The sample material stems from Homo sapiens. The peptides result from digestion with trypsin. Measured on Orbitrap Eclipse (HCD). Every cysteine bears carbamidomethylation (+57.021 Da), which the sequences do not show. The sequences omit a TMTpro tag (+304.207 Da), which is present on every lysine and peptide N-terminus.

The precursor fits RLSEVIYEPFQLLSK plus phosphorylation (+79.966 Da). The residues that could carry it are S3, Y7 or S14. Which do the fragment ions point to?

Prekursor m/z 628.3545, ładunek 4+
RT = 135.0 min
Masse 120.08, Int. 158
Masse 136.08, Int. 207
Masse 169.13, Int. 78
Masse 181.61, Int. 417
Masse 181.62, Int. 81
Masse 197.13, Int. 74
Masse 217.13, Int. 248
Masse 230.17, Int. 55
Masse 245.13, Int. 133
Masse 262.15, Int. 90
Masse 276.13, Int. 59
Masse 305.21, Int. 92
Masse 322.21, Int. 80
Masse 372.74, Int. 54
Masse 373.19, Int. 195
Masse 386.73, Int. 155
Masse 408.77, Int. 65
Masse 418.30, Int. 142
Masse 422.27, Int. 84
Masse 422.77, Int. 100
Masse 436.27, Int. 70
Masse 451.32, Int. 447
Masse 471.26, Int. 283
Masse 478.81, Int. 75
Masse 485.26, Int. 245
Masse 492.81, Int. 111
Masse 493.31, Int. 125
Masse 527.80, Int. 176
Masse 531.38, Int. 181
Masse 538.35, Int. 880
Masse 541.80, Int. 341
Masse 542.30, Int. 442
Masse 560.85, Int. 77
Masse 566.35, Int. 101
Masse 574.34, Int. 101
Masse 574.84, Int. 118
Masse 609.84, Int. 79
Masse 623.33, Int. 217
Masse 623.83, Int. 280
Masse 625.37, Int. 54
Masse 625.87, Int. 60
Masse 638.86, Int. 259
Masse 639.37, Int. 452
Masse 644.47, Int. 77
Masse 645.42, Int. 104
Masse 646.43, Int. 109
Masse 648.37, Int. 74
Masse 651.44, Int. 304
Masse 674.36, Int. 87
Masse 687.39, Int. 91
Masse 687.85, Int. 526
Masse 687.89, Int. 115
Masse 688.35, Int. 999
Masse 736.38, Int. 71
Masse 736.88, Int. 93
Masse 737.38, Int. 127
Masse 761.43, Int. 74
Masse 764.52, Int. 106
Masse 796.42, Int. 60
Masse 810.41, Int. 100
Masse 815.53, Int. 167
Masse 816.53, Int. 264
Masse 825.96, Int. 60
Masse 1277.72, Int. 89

The site is S3, and the peptide is written RLS[Phospho]EVIYEPFQLLSK. Fits S3, not Y7: b5 2+ at 485.26 and b6 2+ at 541.80. Looking at y2 at 538.35, b6 2+ at 541.80 and b8 2+ at 687.85, the match is with S3, not with S14.

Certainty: 0.98
Fragment assignments: 120.08 = imm. F; 136.08 = imm. Y; 305.21 = tag ion; 322.21 = b3-H3PO4 2+; 373.19 = int. PFQ; 386.73 = b4-H3PO4 2+; 436.27 = b5-H3PO4 2+; 451.32 = y1; 485.26 = b5 2+; 492.81 = b6-H3PO4 2+; 493.31 = b6-H3PO4 2+ isotope; 538.35 = y2; 541.80 = b6 2+; 542.30 = b6 2+ isotope; 574.34 = b7-H3PO4 2+; 574.84 = b7-H3PO4 2+ isotope; 623.33 = b7 2+; 623.83 = b7 2+ isotope; 638.86 = b8-H3PO4 2+; 651.44 = y3; 687.39 = b9-H3PO4 2+; 687.85 = b8 2+; 687.89 = b9-H3PO4 2+ isotope; 736.38 = b9 2+; 736.88 = b9 2+ isotope; 737.38 = b9 2+ 2nd isotope; 764.52 = y4